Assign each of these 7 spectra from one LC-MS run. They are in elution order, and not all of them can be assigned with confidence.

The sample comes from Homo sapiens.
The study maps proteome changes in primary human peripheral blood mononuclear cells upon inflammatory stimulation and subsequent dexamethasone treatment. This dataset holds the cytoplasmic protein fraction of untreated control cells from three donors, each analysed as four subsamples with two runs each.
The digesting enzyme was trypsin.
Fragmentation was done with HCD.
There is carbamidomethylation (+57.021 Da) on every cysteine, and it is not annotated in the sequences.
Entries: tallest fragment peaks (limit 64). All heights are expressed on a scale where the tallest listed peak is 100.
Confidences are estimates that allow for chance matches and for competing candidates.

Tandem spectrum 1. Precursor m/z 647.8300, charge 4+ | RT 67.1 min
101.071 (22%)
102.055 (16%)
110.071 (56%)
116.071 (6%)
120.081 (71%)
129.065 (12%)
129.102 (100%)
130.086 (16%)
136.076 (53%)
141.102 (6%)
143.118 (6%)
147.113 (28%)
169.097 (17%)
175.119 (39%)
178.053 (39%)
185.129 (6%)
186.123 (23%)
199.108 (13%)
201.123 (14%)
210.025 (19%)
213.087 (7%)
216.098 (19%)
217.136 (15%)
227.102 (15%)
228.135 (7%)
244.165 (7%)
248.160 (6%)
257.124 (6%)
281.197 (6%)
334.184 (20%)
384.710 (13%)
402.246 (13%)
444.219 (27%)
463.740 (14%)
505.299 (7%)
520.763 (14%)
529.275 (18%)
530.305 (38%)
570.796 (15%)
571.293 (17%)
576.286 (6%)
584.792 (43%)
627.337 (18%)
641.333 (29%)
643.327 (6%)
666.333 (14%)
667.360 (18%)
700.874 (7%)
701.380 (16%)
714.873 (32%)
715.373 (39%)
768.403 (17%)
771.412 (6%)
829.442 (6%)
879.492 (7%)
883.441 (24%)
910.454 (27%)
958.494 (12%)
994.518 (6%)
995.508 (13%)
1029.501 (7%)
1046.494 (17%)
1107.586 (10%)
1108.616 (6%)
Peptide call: RRQEELNNQLFLYDTHQNLR with an M+1 precursor
Confidence in the match: fairly high
Formula: C111H175N37O35
Intensity explained: 55%
Bonds covered: 12 of 19
Ion assignments:
101.071 (22%) [imm Q]
102.055 (16%) [imm E]
110.071 (56%) [imm H]
116.071 (6%) [n/a]
120.081 (71%) [imm F]
129.065 (12%) [n/a]
129.102 (100%) [n/a]
130.086 (16%) [n/a]
136.076 (53%) [imm Y]
141.102 (6%) [n/a]
143.118 (6%) [n/a]
147.113 (28%) [n/a]
169.097 (17%) [n/a]
175.119 (39%) [y1]
178.053 (39%) [n/a]
185.129 (6%) [n/a]
186.123 (23%) [n/a]
199.108 (13%) [n/a]
201.123 (14%) [n/a]
210.025 (19%) [n/a]
213.087 (7%) [n/a]
216.098 (19%) [n/a]
217.136 (15%) [n/a]
227.102 (15%) [n/a]
228.135 (7%) [internal LN]
244.165 (7%) [n/a]
248.160 (6%) [n/a]
257.124 (6%) [n/a]
281.197 (6%) [n/a]
334.184 (20%) [y5^2]
384.710 (13%) [y6^2]
402.246 (13%) [y3]
444.219 (27%) [n/a]
463.740 (14%) [b7^2]
505.299 (7%) [n/a]
520.763 (14%) [b8^2]
529.275 (18%) [n/a]
530.305 (38%) [y4]
570.796 (15%) [n/a]
571.293 (17%) [y9-18^2]
576.286 (6%) [b9-17^2]
584.792 (43%) [b9^2]
627.337 (18%) [n/a]
641.333 (29%) [b10^2]
643.327 (6%) [p-17^4]
666.333 (14%) [n/a]
667.360 (18%) [y5]
700.874 (7%) [n/a]
701.380 (16%) [y11-18^2]
714.873 (32%) [b11^2]
715.373 (39%) [b11^2 M+1]
768.403 (17%) [y6]
771.412 (6%) [b12^2]
829.442 (6%) [n/a]
879.492 (7%) [n/a]
883.441 (24%) [y7]
910.454 (27%) [b14^2]
958.494 (12%) [n/a]
994.518 (6%) [n/a]
995.508 (13%) [n/a]
1029.501 (7%) [b16^2]
1046.494 (17%) [y8]
1107.586 (10%) [n/a]
1108.616 (6%) [n/a]

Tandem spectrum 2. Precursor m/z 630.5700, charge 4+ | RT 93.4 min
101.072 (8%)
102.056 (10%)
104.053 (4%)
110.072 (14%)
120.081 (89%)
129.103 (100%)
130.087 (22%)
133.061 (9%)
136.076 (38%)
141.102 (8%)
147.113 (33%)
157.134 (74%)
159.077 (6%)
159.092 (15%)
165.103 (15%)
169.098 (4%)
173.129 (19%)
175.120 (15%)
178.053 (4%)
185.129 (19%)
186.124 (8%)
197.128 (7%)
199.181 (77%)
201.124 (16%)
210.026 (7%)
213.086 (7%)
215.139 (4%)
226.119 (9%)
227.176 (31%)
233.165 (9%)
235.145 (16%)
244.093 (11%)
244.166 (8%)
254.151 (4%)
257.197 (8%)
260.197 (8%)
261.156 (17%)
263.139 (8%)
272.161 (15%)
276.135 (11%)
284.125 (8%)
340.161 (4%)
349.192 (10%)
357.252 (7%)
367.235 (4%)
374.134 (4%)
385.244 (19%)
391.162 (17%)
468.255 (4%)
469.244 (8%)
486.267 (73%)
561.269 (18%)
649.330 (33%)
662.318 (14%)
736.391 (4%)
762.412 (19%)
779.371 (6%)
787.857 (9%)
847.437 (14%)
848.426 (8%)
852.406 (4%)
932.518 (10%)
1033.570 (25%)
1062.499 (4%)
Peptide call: ALFQDIKKPAEDEWGKTPDAMK with an M+1 precursor
Confidence in the match: medium
Other contenders: ALFQ[Deamidated]DIKKPAEDEWGKTPDAMK (very low)
A deamidated peptide is hard to tell from a heavier isotope of the unmodified one.
Ion assignments (first sequence):
101.072 (8%) [imm Q]
102.056 (10%) [imm E]
104.053 (4%) [imm M]
110.072 (14%) [n/a]
120.081 (89%) [imm F]
129.103 (100%) [y1-18]
130.087 (22%) [y1-17]
133.061 (9%) [n/a]
136.076 (38%) [n/a]
141.102 (8%) [n/a]
147.113 (33%) [y1]
157.134 (74%) [a2]
159.077 (6%) [n/a]
159.092 (15%) [imm W]
165.103 (15%) [n/a]
169.098 (4%) [n/a]
173.129 (19%) [n/a]
175.120 (15%) [n/a]
178.053 (4%) [n/a]
185.129 (19%) [b2]
186.124 (8%) [n/a]
197.128 (7%) [n/a]
199.181 (77%) [n/a]
201.124 (16%) [n/a]
210.026 (7%) [n/a]
213.086 (7%) [n/a]
215.139 (4%) [n/a]
226.119 (9%) [n/a]
227.176 (31%) [n/a]
233.165 (9%) [n/a]
235.145 (16%) [n/a]
244.093 (11%) [n/a]
244.166 (8%) [n/a]
254.151 (4%) [n/a]
257.197 (8%) [n/a]
260.197 (8%) [n/a]
261.156 (17%) [n/a]
263.139 (8%) [n/a]
272.161 (15%) [n/a]
276.135 (11%) [n/a]
284.125 (8%) [internal PDA]
340.161 (4%) [n/a]
349.192 (10%) [y3]
357.252 (7%) [n/a]
367.235 (4%) [n/a]
374.134 (4%) [n/a]
385.244 (19%) [n/a]
391.162 (17%) [internal FQD]
468.255 (4%) [n/a]
469.244 (8%) [n/a]
486.267 (73%) [n/a]
561.269 (18%) [y5]
649.330 (33%) [n/a]
662.318 (14%) [y6]
736.391 (4%) [n/a]
762.412 (19%) [n/a]
779.371 (6%) [n/a]
787.857 (9%) [y14^2]
847.437 (14%) [y8]
848.426 (8%) [n/a]
852.406 (4%) [n/a]
932.518 (10%) [n/a]
1033.570 (25%) [n/a]
1062.499 (4%) [n/a]

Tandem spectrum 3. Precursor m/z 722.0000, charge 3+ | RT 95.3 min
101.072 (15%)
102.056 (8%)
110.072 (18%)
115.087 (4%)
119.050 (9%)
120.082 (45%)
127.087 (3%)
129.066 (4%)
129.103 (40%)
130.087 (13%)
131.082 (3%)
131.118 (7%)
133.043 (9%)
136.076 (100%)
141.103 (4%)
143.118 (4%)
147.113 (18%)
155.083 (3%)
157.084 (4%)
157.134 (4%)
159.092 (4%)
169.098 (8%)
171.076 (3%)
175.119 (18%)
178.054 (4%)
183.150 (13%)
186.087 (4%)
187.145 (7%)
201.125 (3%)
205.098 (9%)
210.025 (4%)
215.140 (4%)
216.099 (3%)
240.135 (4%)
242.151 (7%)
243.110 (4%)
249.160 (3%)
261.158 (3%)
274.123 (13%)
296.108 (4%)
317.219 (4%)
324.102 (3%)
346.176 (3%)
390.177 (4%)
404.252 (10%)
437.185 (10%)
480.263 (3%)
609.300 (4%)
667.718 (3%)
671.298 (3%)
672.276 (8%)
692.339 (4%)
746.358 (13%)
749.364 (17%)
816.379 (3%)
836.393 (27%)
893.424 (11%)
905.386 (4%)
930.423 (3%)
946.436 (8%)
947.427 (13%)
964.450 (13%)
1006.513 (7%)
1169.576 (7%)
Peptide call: FGGQGNQFSYIQSGCQSGIK with an M+1 precursor
Confidence in the match: medium
Other contenders: FGGQGN[Deamidated]QFSYIQSGCQSGIK (very low)
A deamidated peptide is hard to tell from a heavier isotope of the unmodified one.
Ion assignments (first sequence):
101.072 (15%) [imm Q]
102.056 (8%) [n/a]
110.072 (18%) [n/a]
115.087 (4%) [n/a]
119.050 (9%) [n/a]
120.082 (45%) [imm F]
127.087 (3%) [n/a]
129.066 (4%) [n/a]
129.103 (40%) [y1-18]
130.087 (13%) [y1-17]
131.082 (3%) [n/a]
131.118 (7%) [n/a]
133.043 (9%) [imm C(cam)]
136.076 (100%) [imm Y]
141.103 (4%) [n/a]
143.118 (4%) [n/a]
147.113 (18%) [y1]
155.083 (3%) [n/a]
157.084 (4%) [n/a]
157.134 (4%) [n/a]
159.092 (4%) [n/a]
169.098 (8%) [n/a]
171.076 (3%) [n/a]
175.119 (18%) [n/a]
178.054 (4%) [n/a]
183.150 (13%) [n/a]
186.087 (4%) [internal GQ]
187.145 (7%) [n/a]
201.125 (3%) [n/a]
205.098 (9%) [b2]
210.025 (4%) [n/a]
215.140 (4%) [n/a]
216.099 (3%) [internal QS]
240.135 (4%) [n/a]
242.151 (7%) [internal IQ]
243.110 (4%) [internal NQ]
249.160 (3%) [n/a]
261.158 (3%) [n/a]
274.123 (13%) [n/a]
296.108 (4%) [n/a]
317.219 (4%) [y3]
324.102 (3%) [n/a]
346.176 (3%) [n/a]
390.177 (4%) [b4]
404.252 (10%) [y4]
437.185 (10%) [n/a]
480.263 (3%) [n/a]
609.300 (4%) [n/a]
667.718 (3%) [n/a]
671.298 (3%) [b7-18]
672.276 (8%) [b7-17]
692.339 (4%) [y6]
746.358 (13%) [n/a]
749.364 (17%) [y7]
816.379 (3%) [n/a]
836.393 (27%) [y8]
893.424 (11%) [n/a]
905.386 (4%) [b9-18]
930.423 (3%) [n/a]
946.436 (8%) [y9-18]
947.427 (13%) [y9-17]
964.450 (13%) [y9]
1006.513 (7%) [n/a]
1169.576 (7%) [n/a]

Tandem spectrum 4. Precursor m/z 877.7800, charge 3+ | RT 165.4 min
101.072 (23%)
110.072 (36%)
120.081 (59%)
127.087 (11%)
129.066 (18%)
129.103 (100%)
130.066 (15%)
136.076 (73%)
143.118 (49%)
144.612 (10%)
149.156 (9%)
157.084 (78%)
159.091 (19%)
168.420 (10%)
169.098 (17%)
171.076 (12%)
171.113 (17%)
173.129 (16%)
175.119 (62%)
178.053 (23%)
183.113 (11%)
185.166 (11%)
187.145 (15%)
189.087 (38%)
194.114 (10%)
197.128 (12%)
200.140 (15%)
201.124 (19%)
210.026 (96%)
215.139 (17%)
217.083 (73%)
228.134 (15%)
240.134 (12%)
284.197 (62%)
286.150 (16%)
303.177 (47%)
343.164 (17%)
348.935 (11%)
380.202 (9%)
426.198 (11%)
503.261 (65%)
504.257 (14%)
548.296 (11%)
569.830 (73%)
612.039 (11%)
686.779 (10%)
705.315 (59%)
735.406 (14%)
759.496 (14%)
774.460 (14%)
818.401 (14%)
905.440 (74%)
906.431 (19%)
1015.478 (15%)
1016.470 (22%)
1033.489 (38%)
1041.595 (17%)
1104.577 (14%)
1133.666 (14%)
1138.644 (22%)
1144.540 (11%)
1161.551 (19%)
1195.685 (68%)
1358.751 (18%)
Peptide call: SEIDNVKKQISNLQQSISDAEQR with an M+1 precursor
Confidence in the match: low
Other contenders: SEIDNVKKQISN[Deamidated]LQQSISDAEQR (very low); SEIDN[Deamidated]VKKQISNLQQSISDAEQR (very low); SEIDNVKKQ[Deamidated]ISNLQQSISDAEQR (very low)
Ion assignments (first sequence):
101.072 (23%) [imm Q]
110.072 (36%) [n/a]
120.081 (59%) [n/a]
127.087 (11%) [n/a]
129.066 (18%) [n/a]
129.103 (100%) [n/a]
130.066 (15%) [n/a]
136.076 (73%) [n/a]
143.118 (49%) [n/a]
144.612 (10%) [n/a]
149.156 (9%) [n/a]
157.084 (78%) [n/a]
159.091 (19%) [n/a]
168.420 (10%) [n/a]
169.098 (17%) [n/a]
171.076 (12%) [n/a]
171.113 (17%) [n/a]
173.129 (16%) [n/a]
175.119 (62%) [y1]
178.053 (23%) [n/a]
183.113 (11%) [n/a]
185.166 (11%) [n/a]
187.145 (15%) [n/a]
189.087 (38%) [a2]
194.114 (10%) [n/a]
197.128 (12%) [n/a]
200.140 (15%) [n/a]
201.124 (19%) [n/a]
210.026 (96%) [n/a]
215.139 (17%) [n/a]
217.083 (73%) [b2]
228.134 (15%) [n/a]
240.134 (12%) [n/a]
284.197 (62%) [n/a]
286.150 (16%) [y2-17]
303.177 (47%) [y2]
343.164 (17%) [internal IDN]
348.935 (11%) [n/a]
380.202 (9%) [n/a]
426.198 (11%) [n/a]
503.261 (65%) [y4]
504.257 (14%) [n/a]
548.296 (11%) [n/a]
569.830 (73%) [n/a]
612.039 (11%) [n/a]
686.779 (10%) [n/a]
705.315 (59%) [y6]
735.406 (14%) [b13^2]
759.496 (14%) [n/a]
774.460 (14%) [n/a]
818.401 (14%) [y7]
905.440 (74%) [y8]
906.431 (19%) [n/a]
1015.478 (15%) [y9-18]
1016.470 (22%) [y9-17]
1033.489 (38%) [y9]
1041.595 (17%) [n/a]
1104.577 (14%) [n/a]
1133.666 (14%) [n/a]
1138.644 (22%) [n/a]
1144.540 (11%) [y10-17]
1161.551 (19%) [y10]
1195.685 (68%) [n/a]
1358.751 (18%) [n/a]

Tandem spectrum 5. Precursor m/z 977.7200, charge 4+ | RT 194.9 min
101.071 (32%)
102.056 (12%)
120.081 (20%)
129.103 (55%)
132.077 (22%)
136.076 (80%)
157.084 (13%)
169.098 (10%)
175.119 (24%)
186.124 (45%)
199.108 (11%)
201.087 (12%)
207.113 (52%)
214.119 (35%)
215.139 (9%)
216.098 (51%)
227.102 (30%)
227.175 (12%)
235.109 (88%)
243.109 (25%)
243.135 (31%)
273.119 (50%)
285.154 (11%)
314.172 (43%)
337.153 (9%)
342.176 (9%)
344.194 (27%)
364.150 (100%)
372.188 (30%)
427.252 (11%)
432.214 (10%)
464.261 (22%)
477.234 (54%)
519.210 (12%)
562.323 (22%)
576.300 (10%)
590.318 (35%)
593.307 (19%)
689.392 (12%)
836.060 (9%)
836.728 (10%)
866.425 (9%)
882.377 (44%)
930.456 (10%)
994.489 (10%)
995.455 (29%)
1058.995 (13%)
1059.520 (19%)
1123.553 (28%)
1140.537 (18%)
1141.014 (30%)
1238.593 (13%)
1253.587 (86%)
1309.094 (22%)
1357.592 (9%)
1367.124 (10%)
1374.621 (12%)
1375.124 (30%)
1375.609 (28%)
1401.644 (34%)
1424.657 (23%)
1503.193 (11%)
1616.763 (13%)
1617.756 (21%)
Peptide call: YAELLVSQGVVN[Deamidated]QPEYEEEISKYDKICEEAFAR
Confidence in the match: low
Other contenders: YAELLVSQGVVNQ[Deamidated]PEYEEEISKYDKICEEAFAR (very low)
The site of the modification is ambiguous.
Ion assignments (first sequence):
101.071 (32%) [imm Q]
102.056 (12%) [imm E]
120.081 (20%) [imm F]
129.103 (55%) [n/a]
132.077 (22%) [n/a]
136.076 (80%) [imm Y]
157.084 (13%) [n/a]
169.098 (10%) [n/a]
175.119 (24%) [y1]
186.124 (45%) [n/a]
199.108 (11%) [internal PE-28]
201.087 (12%) [internal AE]
207.113 (52%) [a2]
214.119 (35%) [n/a]
215.139 (9%) [internal EL-28]
216.098 (51%) [internal SQ]
227.102 (30%) [internal PE]
227.175 (12%) [internal LL]
235.109 (88%) [b2]
243.109 (25%) [n/a]
243.135 (31%) [internal EL]
273.119 (50%) [internal SQG]
285.154 (11%) [internal QGV]
314.172 (43%) [internal AEL]
337.153 (9%) [n/a]
342.176 (9%) [n/a]
344.194 (27%) [n/a]
364.150 (100%) [b3]
372.188 (30%) [internal VSQG]
427.252 (11%) [internal AELL]
432.214 (10%) [n/a]
464.261 (22%) [y4]
477.234 (54%) [b4]
519.210 (12%) [internal PEYE]
562.323 (22%) [a5]
576.300 (10%) [n/a]
590.318 (35%) [b5]
593.307 (19%) [y5]
689.392 (12%) [b6]
836.060 (9%) [y20^3]
836.728 (10%) [n/a]
866.425 (9%) [n/a]
882.377 (44%) [y7]
930.456 (10%) [n/a]
994.489 (10%) [y16^2]
995.455 (29%) [y8]
1058.995 (13%) [y17^2]
1059.520 (19%) [n/a]
1123.553 (28%) [y9]
1140.537 (18%) [y18^2]
1141.014 (30%) [n/a]
1238.593 (13%) [y10]
1253.587 (86%) [y20^2]
1309.094 (22%) [y21-17^2]
1357.592 (9%) [n/a]
1367.124 (10%) [n/a]
1374.621 (12%) [n/a]
1375.124 (30%) [y22^2]
1375.609 (28%) [n/a]
1401.644 (34%) [y11]
1424.657 (23%) [y23^2]
1503.193 (11%) [n/a]
1616.763 (13%) [y13]
1617.756 (21%) [y13 M+1]

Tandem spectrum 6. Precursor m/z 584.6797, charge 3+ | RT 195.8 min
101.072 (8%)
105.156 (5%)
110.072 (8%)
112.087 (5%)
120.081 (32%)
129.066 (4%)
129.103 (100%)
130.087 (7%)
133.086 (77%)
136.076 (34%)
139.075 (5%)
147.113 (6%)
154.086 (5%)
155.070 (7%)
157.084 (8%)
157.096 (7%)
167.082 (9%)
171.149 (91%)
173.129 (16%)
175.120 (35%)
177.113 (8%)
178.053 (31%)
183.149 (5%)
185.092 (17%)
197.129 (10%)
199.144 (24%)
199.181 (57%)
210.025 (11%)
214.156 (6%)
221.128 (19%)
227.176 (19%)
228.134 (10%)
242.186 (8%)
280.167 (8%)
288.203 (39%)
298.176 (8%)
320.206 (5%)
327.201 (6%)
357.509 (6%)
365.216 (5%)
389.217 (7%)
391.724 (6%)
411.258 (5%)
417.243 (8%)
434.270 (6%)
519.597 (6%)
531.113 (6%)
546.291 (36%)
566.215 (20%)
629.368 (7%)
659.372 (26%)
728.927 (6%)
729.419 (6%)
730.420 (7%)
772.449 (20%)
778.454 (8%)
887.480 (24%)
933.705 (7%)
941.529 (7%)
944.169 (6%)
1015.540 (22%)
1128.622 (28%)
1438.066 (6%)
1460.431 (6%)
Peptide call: VVPSLKLQDLIEEIR
Confidence in the match: high
Formula: C79H138N20O24
Intensity explained: 37%
Bonds covered: 11 of 14
Ion assignments:
101.072 (8%) [imm Q]
105.156 (5%) [n/a]
110.072 (8%) [n/a]
112.087 (5%) [imm R-17]
120.081 (32%) [n/a]
129.066 (4%) [n/a]
129.103 (100%) [n/a]
130.087 (7%) [n/a]
133.086 (77%) [n/a]
136.076 (34%) [n/a]
139.075 (5%) [n/a]
147.113 (6%) [n/a]
154.086 (5%) [n/a]
155.070 (7%) [n/a]
157.084 (8%) [n/a]
157.096 (7%) [n/a]
167.082 (9%) [n/a]
171.149 (91%) [a2]
173.129 (16%) [n/a]
175.120 (35%) [y1]
177.113 (8%) [n/a]
178.053 (31%) [n/a]
183.149 (5%) [n/a]
185.092 (17%) [n/a]
197.129 (10%) [n/a]
199.144 (24%) [b2]
199.181 (57%) [n/a]
210.025 (11%) [n/a]
214.156 (6%) [n/a]
221.128 (19%) [n/a]
227.176 (19%) [n/a]
228.134 (10%) [n/a]
242.186 (8%) [n/a]
280.167 (8%) [internal PSL-18]
288.203 (39%) [y2]
298.176 (8%) [internal PSL]
320.206 (5%) [n/a]
327.201 (6%) [n/a]
357.509 (6%) [n/a]
365.216 (5%) [b4-18]
389.217 (7%) [n/a]
391.724 (6%) [n/a]
411.258 (5%) [n/a]
417.243 (8%) [y3]
434.270 (6%) [n/a]
519.597 (6%) [n/a]
531.113 (6%) [n/a]
546.291 (36%) [y4]
566.215 (20%) [n/a]
629.368 (7%) [n/a]
659.372 (26%) [y5]
728.927 (6%) [y12^2]
729.419 (6%) [n/a]
730.420 (7%) [n/a]
772.449 (20%) [y6]
778.454 (8%) [n/a]
887.480 (24%) [y7]
933.705 (7%) [n/a]
941.529 (7%) [n/a]
944.169 (6%) [n/a]
1015.540 (22%) [y8]
1128.622 (28%) [y9]
1438.066 (6%) [n/a]
1460.431 (6%) [n/a]

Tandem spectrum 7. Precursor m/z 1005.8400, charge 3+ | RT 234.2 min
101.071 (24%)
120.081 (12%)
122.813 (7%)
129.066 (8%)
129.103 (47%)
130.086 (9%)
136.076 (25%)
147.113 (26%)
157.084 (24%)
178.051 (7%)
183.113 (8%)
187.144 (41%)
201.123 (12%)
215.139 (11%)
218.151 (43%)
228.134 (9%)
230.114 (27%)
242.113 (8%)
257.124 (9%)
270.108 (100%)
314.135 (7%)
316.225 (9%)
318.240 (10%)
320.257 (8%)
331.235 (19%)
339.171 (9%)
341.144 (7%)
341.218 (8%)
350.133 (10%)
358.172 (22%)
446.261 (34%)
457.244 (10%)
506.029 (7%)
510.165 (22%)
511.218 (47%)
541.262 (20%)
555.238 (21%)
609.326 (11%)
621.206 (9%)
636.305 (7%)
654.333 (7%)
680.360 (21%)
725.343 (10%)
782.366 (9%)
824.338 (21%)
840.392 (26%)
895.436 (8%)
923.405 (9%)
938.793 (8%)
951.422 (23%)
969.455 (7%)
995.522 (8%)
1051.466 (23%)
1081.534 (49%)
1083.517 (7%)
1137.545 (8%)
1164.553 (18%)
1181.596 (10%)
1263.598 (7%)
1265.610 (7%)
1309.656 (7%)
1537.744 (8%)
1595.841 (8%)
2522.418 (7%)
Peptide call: TLPGDPGSPTDVQLVTQQ[Deamidated]VIQCAYDIAK
Confidence in the match: medium
Other contenders: TLPGDPGSPTDVQLVTQQVIQCAYDIAK with an M+1 precursor (very low); TLPGDPGSPTDVQLVTQ[Deamidated]QVIQCAYDIAK (very low)
Ion assignments (first sequence):
101.071 (24%) [imm Q]
120.081 (12%) [n/a]
122.813 (7%) [n/a]
129.066 (8%) [n/a]
129.103 (47%) [y1-18]
130.086 (9%) [y1-17]
136.076 (25%) [imm Y]
147.113 (26%) [y1]
157.084 (24%) [n/a]
178.051 (7%) [n/a]
183.113 (8%) [n/a]
187.144 (41%) [a2]
201.123 (12%) [y2-17]
215.139 (11%) [b2]
218.151 (43%) [y2]
228.134 (9%) [n/a]
230.114 (27%) [n/a]
242.113 (8%) [internal PGS]
257.124 (9%) [n/a]
270.108 (100%) [internal PGD]
314.135 (7%) [internal PTD]
316.225 (9%) [n/a]
318.240 (10%) [n/a]
320.257 (8%) [n/a]
331.235 (19%) [y3]
339.171 (9%) [n/a]
341.144 (7%) [n/a]
341.218 (8%) [internal VQL]
350.133 (10%) [internal AYD]
358.172 (22%) [n/a]
446.261 (34%) [y4]
457.244 (10%) [n/a]
506.029 (7%) [n/a]
510.165 (22%) [internal CAYD]
511.218 (47%) [internal PGDPGS]
541.262 (20%) [internal PTDVQ]
555.238 (21%) [internal PGSPTD]
609.326 (11%) [y5]
621.206 (9%) [n/a]
636.305 (7%) [n/a]
654.333 (7%) [n/a]
680.360 (21%) [y6]
725.343 (10%) [b8]
782.366 (9%) [n/a]
824.338 (21%) [n/a]
840.392 (26%) [y7]
895.436 (8%) [n/a]
923.405 (9%) [n/a]
938.793 (8%) [n/a]
951.422 (23%) [y8-17]
969.455 (7%) [n/a]
995.522 (8%) [n/a]
1051.466 (23%) [n/a]
1081.534 (49%) [y9]
1083.517 (7%) [n/a]
1137.545 (8%) [b12]
1164.553 (18%) [n/a]
1181.596 (10%) [n/a]
1263.598 (7%) [n/a]
1265.610 (7%) [b13]
1309.656 (7%) [y11]
1537.744 (8%) [n/a]
1595.841 (8%) [n/a]
2522.418 (7%) [n/a]